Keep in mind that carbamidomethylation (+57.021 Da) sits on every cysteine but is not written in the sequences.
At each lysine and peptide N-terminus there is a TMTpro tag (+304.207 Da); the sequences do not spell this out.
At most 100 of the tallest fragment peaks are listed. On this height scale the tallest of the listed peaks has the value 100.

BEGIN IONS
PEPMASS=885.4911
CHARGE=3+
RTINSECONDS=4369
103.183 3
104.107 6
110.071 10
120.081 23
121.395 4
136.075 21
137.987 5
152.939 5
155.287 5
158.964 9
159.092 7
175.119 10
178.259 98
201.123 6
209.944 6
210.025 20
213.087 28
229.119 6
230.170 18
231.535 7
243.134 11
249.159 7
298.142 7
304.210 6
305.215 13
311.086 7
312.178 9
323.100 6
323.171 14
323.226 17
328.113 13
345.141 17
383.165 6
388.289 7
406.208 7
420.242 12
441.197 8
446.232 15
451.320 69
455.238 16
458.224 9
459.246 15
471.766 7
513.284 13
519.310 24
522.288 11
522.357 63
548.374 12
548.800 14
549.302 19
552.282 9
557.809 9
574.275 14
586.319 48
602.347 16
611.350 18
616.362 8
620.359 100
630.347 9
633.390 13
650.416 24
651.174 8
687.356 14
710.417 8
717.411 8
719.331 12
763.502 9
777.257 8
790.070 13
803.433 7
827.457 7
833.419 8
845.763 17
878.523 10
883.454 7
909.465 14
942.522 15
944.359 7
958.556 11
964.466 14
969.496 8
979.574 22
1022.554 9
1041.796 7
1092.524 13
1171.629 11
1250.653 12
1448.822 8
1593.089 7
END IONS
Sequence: DVTPPQTAGYIEVTDLQAK [0.99]
Mods: only the fixed ones
Calculated mass: 2653.4460 Da
Precursor error: +2.1 ppm
Intensity explained: 35%
Protein: von Willebrand factor A domain-containing protein 8 (Vwa8, Q8CC88)
Location: 1442-1460
Precursor neutral mass: 2653.451 Da
Peak assignments: 451.320 y1 | 522.357 y2 | 650.416 y3 | 763.502 y4 | 878.523 y5 | 979.574 y6 | 420.242 b1 | 519.310 b2 | 620.359 b3 | 717.411 b4 | 942.522 b6 | 1171.629 b9 | 633.390 y3-NH3 | 602.347 b3-H2O | 323.171 int. PPQ | 458.224 int. TDLQ | 552.282 int. PPQTAG | 136.075 imm. Y | 305.215 whole tag

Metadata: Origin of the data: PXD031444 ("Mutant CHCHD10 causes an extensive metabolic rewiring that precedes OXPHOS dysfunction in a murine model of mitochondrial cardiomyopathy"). The analysed material came from Mus musculus. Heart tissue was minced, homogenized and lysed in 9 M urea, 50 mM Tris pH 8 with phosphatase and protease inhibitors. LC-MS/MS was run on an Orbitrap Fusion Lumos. Proteolytic enzyme: trypsin. Fragmentation by HCD; spectra measured on Orbitrap Fusion Lumos.